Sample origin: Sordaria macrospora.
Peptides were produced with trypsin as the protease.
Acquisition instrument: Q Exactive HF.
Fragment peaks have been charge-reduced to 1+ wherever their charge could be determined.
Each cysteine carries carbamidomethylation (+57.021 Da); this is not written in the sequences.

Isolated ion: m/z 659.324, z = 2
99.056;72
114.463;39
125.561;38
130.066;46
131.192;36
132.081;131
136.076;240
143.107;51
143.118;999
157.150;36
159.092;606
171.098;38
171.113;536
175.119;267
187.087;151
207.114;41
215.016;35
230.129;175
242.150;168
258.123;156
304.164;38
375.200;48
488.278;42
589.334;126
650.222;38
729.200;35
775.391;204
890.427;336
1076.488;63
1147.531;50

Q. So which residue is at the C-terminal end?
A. That is arginine (R).

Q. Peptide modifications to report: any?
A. No reportable modification.

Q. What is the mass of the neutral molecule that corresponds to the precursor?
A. Mass (neutral) 1316.633 Da, computed as (m/z − 1.00728) × 2.

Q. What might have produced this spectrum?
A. GIAWDDATIAER
Probability correct: 0.99

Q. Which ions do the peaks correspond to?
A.
175.119,y1
304.164,y2
375.200,y3
488.278,y4
589.334,y5
775.391,y7
890.427,y8
1076.488,y9
1147.531,y10
171.113,b2
242.150,b3
143.118,a2
230.129,internal AW-CO
258.123,internal AW
159.092,immonium W

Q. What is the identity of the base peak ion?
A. Peak m/z 143.118 -> a2: the first 2 residues (GI), charge 1+, minus CO.

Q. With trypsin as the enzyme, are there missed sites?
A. No missed sites.